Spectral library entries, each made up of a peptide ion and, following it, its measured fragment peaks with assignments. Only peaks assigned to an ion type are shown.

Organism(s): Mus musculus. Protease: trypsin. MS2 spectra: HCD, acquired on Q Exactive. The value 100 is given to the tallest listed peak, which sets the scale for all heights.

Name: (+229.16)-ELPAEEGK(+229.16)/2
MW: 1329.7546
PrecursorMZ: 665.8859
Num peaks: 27
102.055 2 imm(E)
141.102 3 internal-PA-CO
169.097 3 internal-PA
230.170 64 tag ion
298.140 2 internal-PAE
331.218 32 a1
359.213 100 b1
376.276 13 y1
427.182 2 internal-PAEE
430.241 3 y6^2+
433.298 29 y2
444.302 19 a2
472.297 43 b2
544.331 3 y3-H2O
562.340 16 y3
569.350 2 b3
612.392 2 a4
640.388 4 b4
673.371 2 y4-H2O
691.383 9 y4
741.435 2 a5
762.420 7 y5
769.429 7 b5
841.469 3 y6-H2O
859.473 51 y6
898.472 4 b6
972.558 11 y7
Conf.: 0.99

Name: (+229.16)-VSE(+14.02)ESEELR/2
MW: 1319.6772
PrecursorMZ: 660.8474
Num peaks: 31
102.056 11 imm(E)
112.087 5 imm(R-NH3)
157.109 5 y1-H2O
158.093 21 y1-NH3
175.119 69 y1
199.072 7 internal-ES-H2O
203.103 4 internal-SE(+14.02)-CO
217.082 6 internal-ES
230.170 100 tag ion
231.098 6 internal-SE(+14.02)
259.092 4 internal-EE
271.177 10 y2-NH3
288.203 70 y2
301.244 26 a1
328.114 4 internal-ESE-H2O
329.239 25 b1
346.125 5 internal-ESE
360.141 2 internal-SE(+14.02)E
416.271 13 b2
417.246 11 y3
559.330 12 b3
633.321 14 y5
688.372 26 b4
757.396 4 b5-H2O
775.403 11 b5
876.451 11 a6
886.435 4 b6-H2O
904.448 24 b6
992.453 20 y8
1005.496 8 a7
1033.489 21 b7
Conf.: 0.85

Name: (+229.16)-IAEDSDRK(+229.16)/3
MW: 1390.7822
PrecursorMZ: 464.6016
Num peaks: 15
102.055 13 imm(E)
230.170 100 tag ion
258.179 5 y2-NH3^2+
266.692 37 y2^2+
315.259 13 a1
343.254 20 b1
367.721 41 y4^2+
376.275 30 y1
414.290 16 b2
425.235 8 y5^2+
525.275 6 y7^2+
543.333 16 b3
630.378 5 y3-NH3
658.359 28 b4
860.419 9 b6
Conf.: 0.99